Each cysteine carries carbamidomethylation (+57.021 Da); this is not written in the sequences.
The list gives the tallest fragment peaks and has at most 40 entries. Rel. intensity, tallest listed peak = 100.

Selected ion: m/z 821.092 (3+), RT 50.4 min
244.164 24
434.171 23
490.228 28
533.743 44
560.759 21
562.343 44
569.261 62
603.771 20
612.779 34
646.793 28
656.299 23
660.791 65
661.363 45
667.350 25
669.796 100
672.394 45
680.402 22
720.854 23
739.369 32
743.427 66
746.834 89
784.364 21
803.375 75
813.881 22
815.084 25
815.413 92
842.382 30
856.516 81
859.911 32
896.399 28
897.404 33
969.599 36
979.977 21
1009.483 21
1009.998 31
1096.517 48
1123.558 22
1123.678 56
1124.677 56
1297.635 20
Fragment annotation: nothing assigned
Suggested sequence: unassigned
Observed mass: 2460.254 Da

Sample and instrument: The sample was prepared from Adineta vaga. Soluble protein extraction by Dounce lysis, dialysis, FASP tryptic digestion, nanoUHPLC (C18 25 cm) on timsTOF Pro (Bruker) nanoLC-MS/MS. Conditions of this sample: material: whole animal soluble protein extract. The enzyme used for digestion was trypsin. Mass spectrometer: timsTOF Pro.